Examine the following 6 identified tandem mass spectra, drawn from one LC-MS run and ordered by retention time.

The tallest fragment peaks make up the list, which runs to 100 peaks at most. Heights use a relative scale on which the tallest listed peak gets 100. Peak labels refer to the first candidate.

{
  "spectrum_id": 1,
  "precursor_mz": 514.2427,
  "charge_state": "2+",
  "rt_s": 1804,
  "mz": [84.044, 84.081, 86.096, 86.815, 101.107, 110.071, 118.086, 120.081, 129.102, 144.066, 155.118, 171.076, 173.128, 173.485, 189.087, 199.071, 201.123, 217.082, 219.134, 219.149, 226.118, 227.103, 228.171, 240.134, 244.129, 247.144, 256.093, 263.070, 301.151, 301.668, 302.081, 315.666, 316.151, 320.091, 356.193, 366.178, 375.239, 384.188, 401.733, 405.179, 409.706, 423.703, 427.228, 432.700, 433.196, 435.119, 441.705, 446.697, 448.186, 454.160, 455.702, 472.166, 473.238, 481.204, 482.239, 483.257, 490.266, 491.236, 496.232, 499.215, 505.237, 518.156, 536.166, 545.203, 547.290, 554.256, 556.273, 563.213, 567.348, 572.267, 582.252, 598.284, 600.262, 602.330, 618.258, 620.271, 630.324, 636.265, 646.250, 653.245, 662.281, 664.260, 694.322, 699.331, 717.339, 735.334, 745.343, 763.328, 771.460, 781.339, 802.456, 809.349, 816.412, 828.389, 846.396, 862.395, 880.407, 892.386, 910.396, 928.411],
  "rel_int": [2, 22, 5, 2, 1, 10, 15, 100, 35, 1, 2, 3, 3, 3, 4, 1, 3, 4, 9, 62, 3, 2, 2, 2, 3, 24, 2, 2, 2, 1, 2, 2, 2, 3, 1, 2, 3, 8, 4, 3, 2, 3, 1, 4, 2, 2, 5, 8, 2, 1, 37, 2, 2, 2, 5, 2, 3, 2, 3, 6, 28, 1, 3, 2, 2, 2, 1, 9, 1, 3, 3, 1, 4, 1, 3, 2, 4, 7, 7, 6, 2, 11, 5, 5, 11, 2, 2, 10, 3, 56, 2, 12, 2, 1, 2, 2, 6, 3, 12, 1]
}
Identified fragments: 118.086 is y1 +V, 219.134 is y2 +T, 653.245 is y6, 781.339 is y7 +K, 880.407 is y8 +V, 247.144 is b2 +FV, 375.239 is b3 +K, 490.266 is b4 +D, 547.290 is b5 +G, 694.322 is b6 +M[+15.9949], 809.349 is b7 +D, 405.179 is b7++, 910.396 is b8 +T, 455.702 is b8++, 201.123 is y2-H2O, 316.151 is y3-H2O, 717.339 is y7-CH4SO, 763.328 is y7-H2O, 816.412 is y8-CH4SO, 862.395 is y8-H2O, 473.238 is b4-NH3, 630.324 is b6-CH4SO, 846.396 is b8-CH4SO, 892.386 is b8-H2O, 446.697 is b8-H2O++, 219.149 is a2, 482.239 is prec-CH4SO++, 505.237 is prec-H2O++, 189.087 is int. DT-CO, 199.071 is int. DT-H2O, 217.082 is int. DT, 228.171 is int. VK, 244.129 is int. KD, 263.070 is int. M[+15.9949]D, 301.151 is int. KDG, 320.091 is int. DGM[+15.9949], 435.119 is int. DGM[+15.9949]D, 448.186 is int. KDGM[+15.9949], 84.081 is immonium K-NH3, 101.107 is immonium K, 120.081 is immonium F
Likeliest peptide: FVKDGM[+15.9949]DTV (0.99)

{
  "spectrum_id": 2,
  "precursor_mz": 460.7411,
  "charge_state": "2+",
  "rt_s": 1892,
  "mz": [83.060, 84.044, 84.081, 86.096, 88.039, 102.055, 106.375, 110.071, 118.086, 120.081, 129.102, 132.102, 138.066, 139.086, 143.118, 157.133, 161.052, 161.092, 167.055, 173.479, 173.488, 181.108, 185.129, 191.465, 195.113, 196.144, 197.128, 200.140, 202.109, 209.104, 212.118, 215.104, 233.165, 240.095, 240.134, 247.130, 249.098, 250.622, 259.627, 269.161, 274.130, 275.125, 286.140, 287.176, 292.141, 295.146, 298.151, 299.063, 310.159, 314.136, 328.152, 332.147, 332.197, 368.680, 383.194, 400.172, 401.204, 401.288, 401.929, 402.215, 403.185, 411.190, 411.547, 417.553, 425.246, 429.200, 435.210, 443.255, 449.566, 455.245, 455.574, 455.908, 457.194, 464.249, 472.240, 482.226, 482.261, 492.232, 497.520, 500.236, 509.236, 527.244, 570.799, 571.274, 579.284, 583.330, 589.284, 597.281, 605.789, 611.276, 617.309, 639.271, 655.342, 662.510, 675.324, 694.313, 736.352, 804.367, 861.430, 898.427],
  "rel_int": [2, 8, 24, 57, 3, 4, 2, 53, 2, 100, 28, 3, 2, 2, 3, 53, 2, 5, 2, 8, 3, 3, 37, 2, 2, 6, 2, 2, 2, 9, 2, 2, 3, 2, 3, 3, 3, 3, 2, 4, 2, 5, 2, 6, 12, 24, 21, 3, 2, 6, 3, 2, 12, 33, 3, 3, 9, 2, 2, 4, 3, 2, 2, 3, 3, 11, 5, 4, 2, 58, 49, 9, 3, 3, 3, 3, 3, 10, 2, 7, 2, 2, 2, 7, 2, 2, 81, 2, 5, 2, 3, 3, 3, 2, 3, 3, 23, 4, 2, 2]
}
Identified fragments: 132.102 is y1 +L, 247.130 is y2 +D, 435.210 is y4 +ST, 492.232 is y5 +G, 589.284 is y6 +P, 736.352 is y7 +F, 185.129 is b2 +AL, 332.197 is b3 +F, 571.274 is y6-H2O, 157.133 is a2, 86.096 is immonium L/I, 88.039 is immonium D, 120.081 is immonium F
Likeliest peptide: ALFPGSTDL (0.99)

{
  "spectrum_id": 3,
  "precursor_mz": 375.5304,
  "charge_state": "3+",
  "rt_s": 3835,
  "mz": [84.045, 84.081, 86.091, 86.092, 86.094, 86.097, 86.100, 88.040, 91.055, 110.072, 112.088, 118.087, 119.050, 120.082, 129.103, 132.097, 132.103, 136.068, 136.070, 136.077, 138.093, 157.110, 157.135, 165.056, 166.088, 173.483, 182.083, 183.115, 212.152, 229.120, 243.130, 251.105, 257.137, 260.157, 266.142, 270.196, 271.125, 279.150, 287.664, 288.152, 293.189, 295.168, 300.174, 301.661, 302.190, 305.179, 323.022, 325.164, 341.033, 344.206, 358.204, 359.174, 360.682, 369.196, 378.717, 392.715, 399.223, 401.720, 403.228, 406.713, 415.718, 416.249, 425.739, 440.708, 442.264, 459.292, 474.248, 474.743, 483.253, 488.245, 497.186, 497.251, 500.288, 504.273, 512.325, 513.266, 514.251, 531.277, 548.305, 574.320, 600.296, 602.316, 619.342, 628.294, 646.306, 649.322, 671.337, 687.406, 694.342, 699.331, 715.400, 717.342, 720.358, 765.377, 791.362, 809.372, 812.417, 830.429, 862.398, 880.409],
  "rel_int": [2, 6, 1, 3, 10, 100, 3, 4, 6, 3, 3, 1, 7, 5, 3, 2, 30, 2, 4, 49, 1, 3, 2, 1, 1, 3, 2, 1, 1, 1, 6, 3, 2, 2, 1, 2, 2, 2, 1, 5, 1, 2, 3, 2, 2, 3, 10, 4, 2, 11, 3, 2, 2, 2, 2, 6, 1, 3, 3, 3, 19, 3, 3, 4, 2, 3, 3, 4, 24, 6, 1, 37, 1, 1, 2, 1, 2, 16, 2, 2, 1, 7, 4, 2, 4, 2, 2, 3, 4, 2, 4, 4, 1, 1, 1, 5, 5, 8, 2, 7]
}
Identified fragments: 132.103 is y1 +L, 295.168 is y2 +Y, 288.152 is b2 +RM, 416.249 is b3 +K, 531.277 is b4 +D, 266.142 is b4++, 602.316 is b5 +A, 301.661 is b5++, 715.400 is b6 +L, 358.204 is b6++, 830.429 is b7 +D, 415.718 is b7++, 497.251 is b8++ +Y, 271.125 is b2-NH3, 136.068 is b2-NH3++, 399.223 is b3-NH3, 513.266 is b4-H2O, 514.251 is b4-NH3, 257.137 is b4-H2O++, 812.417 is b7-H2O, 406.713 is b7-H2O++, 488.245 is b8-H2O++, 260.157 is a2, 574.320 is a5, 687.406 is a6, 229.120 is int. LD, 84.081 is immonium K-NH3, 86.097 is immonium L/I, 88.040 is immonium D, 112.088 is immonium R-NH3, 136.077 is immonium Y
Likeliest peptide: RMKDALDYL (0.99)

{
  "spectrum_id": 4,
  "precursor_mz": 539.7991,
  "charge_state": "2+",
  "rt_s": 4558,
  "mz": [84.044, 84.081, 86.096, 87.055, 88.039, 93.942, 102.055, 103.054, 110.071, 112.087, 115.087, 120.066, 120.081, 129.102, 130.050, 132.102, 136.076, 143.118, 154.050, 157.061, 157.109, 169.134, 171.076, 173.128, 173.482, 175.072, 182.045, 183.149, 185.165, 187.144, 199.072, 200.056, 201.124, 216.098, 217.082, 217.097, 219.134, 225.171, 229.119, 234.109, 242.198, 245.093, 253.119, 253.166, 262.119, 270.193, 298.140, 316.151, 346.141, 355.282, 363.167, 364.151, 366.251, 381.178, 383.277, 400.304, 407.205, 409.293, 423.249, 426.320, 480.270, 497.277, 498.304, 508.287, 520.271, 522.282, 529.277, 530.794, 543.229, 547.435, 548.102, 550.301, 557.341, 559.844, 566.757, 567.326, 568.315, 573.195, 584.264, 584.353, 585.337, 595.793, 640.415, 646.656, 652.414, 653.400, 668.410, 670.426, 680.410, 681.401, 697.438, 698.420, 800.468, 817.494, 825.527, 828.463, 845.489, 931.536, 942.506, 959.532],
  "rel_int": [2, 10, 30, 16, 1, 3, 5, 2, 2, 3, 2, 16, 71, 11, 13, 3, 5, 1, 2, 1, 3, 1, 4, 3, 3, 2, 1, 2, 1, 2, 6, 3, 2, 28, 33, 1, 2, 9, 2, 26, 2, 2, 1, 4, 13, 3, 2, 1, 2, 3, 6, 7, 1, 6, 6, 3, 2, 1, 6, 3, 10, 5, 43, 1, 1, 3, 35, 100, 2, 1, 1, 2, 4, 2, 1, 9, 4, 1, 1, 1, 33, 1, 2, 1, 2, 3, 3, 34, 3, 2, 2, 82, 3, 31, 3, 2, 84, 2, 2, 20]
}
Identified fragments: 120.066 is y1 +T, 234.109 is y2 +N, 381.178 is y3 +F, 270.193 is b2 +RI, 383.277 is b3 +I, 498.304 is b4 +D, 585.337 is b5 +S, 698.420 is b6 +L, 845.489 is b7 +F, 423.249 is b7++, 959.532 is b8 +N, 480.270 is b8++, 102.055 is y1-H2O, 216.098 is y2-H2O, 217.082 is y2-NH3, 363.167 is y3-H2O, 364.151 is y3-NH3, 253.166 is b2-NH3, 366.251 is b3-NH3, 567.326 is b5-H2O, 568.315 is b5-NH3, 680.410 is b6-H2O, 681.401 is b6-NH3, 828.463 is b7-NH3, 942.506 is b8-NH3, 242.198 is a2, 355.282 is a3, 557.341 is a5, 670.426 is a6, 817.494 is a7, 931.536 is a8, 530.794 is prec-H2O++, 173.128 is int. SL-CO, 201.124 is int. SL, 229.119 is int. ID, 262.119 is int. FN, 298.140 is int. IDS-H2O, 316.151 is int. IDS, 86.096 is immonium L/I, 87.055 is immonium N, 88.039 is immonium D, 112.087 is immonium R-NH3, 120.081 is immonium F
Likeliest peptide: RIIDSLFNT (0.99)

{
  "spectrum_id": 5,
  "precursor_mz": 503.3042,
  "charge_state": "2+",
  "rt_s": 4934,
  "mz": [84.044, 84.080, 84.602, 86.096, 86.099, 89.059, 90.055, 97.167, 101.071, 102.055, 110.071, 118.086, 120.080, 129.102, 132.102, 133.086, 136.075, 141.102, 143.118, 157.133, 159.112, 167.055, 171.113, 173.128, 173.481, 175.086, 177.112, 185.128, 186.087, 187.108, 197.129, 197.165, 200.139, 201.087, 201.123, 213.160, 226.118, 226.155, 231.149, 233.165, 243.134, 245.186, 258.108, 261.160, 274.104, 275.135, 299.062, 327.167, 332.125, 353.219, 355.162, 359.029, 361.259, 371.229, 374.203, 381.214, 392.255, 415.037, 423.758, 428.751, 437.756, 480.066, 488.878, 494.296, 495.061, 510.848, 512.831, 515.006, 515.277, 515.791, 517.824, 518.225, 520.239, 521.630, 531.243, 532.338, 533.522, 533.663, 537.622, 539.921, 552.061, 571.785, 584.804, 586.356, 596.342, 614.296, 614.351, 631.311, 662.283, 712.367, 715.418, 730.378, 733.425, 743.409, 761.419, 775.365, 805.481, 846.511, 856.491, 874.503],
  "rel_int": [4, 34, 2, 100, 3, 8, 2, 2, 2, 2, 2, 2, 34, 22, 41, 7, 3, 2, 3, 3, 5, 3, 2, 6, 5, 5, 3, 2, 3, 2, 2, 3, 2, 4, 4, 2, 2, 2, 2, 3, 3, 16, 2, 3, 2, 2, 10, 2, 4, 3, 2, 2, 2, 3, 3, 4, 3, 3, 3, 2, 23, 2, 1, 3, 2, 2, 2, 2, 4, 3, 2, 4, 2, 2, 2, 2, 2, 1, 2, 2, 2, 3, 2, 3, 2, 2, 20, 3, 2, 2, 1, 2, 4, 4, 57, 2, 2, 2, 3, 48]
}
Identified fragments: 132.102 is y1 +L, 245.186 is y2 +L, 392.255 is y3 +F, 371.229 is b3 +KLE, 515.277 is b5 +GS, 614.351 is b6 +V, 761.419 is b7 +F, 381.214 is b7++, 874.503 is b8 +L, 437.756 is b8++, 353.219 is b3-H2O, 596.342 is b6-H2O, 743.409 is b7-H2O, 856.491 is b8-H2O, 428.751 is b8-H2O++, 586.356 is a6, 733.425 is a7, 846.511 is a8, 494.296 is prec-H2O++, 159.112 is int. SV-CO, 187.108 is int. SV, 233.165 is int. FL-CO, 243.134 is int. LE, 261.160 is int. FL, 274.104 is int. EGS, 84.044 is immonium E-H2O, 84.080 is immonium K-NH3, 86.096 is immonium L/I, 102.055 is immonium E, 120.080 is immonium F
Likeliest peptide: KLEGSVFLL (0.99)

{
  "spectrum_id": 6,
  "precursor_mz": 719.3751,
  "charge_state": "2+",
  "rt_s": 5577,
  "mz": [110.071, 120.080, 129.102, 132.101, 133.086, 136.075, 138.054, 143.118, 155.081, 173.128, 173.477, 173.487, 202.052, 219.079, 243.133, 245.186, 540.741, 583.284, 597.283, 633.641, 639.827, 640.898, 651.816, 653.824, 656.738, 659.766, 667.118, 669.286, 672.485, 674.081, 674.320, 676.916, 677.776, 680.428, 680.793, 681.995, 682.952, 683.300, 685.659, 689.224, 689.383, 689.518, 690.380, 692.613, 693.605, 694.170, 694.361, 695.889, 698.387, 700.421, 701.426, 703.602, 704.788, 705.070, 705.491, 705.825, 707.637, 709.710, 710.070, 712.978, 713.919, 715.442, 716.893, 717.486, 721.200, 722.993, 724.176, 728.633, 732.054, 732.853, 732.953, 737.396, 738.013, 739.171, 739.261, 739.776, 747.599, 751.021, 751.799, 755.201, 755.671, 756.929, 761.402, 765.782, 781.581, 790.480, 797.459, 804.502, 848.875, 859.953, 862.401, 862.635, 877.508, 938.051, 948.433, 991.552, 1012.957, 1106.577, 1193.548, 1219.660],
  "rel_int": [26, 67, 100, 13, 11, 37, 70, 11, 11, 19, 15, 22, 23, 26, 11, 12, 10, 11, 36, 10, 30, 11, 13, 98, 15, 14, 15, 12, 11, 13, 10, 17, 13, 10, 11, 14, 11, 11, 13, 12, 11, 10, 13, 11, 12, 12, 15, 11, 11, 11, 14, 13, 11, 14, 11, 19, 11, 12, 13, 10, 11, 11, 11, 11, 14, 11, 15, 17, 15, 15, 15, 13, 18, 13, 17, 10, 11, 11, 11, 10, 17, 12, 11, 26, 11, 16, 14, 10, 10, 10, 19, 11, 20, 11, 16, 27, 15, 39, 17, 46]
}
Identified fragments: 132.101 is y1 +L, 245.186 is y2 +L, 790.480 is y6, 877.508 is y7 +S, 991.552 is y8 +N, 1106.577 is y9 +D, 1219.660 is y10 +L, 219.079 is b2 +AM[+15.9949], 540.741 is b9++, 1193.548 is b10 +L, 597.283 is b10++, 653.824 is b11++ +L, 155.081 is b2-CH4SO, 120.080 is immonium F
Likeliest peptide: AM[+15.9949]LDNSFERLLL (0.99)

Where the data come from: Organism(s): Homo sapiens. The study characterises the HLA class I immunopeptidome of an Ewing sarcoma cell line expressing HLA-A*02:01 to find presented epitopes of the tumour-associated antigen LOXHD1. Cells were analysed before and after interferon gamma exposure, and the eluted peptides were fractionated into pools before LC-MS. Recorded for this sample: run type: fraction series; strain: SK-N-MC expressing HLA-A*02:01; material: cells; health: Ewing sarcoma; treatment: interferon gamma; dose: 100 IU/mL; time: 24 h; extract: HLA class I peptides (bb7.2 immunoprecipitation); fraction: 4. The samples were not digested with a protease. Fragmentation: HCD; instrument: Orbitrap Fusion.